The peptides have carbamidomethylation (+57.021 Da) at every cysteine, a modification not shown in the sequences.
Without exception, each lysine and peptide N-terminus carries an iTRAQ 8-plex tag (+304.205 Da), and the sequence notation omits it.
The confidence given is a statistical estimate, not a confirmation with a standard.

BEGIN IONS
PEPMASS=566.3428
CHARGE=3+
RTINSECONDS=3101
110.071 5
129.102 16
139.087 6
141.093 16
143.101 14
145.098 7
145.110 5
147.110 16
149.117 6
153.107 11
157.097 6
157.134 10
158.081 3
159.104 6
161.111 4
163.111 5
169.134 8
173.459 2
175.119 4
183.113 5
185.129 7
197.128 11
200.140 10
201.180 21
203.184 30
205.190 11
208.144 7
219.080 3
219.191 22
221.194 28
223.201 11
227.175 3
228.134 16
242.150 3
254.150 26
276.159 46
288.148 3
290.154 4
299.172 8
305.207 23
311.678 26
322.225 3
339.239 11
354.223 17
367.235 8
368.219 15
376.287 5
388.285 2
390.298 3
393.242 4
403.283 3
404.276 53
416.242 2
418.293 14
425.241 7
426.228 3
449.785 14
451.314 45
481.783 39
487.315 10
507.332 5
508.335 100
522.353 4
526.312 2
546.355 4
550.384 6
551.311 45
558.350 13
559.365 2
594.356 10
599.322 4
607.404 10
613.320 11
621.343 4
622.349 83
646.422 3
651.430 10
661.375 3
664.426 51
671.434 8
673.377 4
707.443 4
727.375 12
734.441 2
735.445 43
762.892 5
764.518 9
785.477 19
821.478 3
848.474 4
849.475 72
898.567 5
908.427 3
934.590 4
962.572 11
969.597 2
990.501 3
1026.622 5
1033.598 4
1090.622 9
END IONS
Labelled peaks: 451.314: y1; 508.335: y2; 607.404: y3; 664.426: y4; 404.276: b1; 551.311: b2; 622.349: b3; 735.445: b4; 849.475: b5; 962.572: b6; 1033.598: b7; 1090.622: b8; 487.315: b2-CH4SO; 558.350: b3-CH4SO; 671.434: b4-CH4SO; 785.477: b5-CH4SO; 898.567: b6-CH4SO; 969.597: b7-CH4SO; 1026.622: b8-CH4SO; 376.287: a1; 594.356: a3; 707.443: a4; 821.478: a5; 129.102: int GV-CO; 157.097: int GV; 157.134: int AI-CO; 185.129: int AI; 200.140: int IN-CO; 219.080: int M(+15.99)A; 228.134: int IN; 242.150: int LAG; 299.172: int AIN
Sequence: VM(+15.99)AINLAGVGK (0.99)
Calculated mass: 1696.0167 Da
Share of listed intensity explained: 52%
Bonds covered: 10 of 10
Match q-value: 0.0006
Order not fixed by the main ion series: none

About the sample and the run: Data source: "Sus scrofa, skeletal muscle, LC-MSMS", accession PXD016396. The biological material was derived from Sus scrofa domesticus. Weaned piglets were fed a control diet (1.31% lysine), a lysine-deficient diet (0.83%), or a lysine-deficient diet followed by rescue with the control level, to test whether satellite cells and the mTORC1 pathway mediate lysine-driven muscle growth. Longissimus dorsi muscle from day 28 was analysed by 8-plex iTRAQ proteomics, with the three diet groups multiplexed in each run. Conditions of this sample: run type: fraction series; strain: Duroc x Landrace x Large White crossbred; material: longissimus dorsi skeletal muscle; multiplexed diets: control (1.31% lysine), lysine deficiency (0.83% lysine), lysine rescue, pooled reference; fraction: 8. Protein digestion was performed with trypsin. Instrument: Orbitrap Fusion, HCD.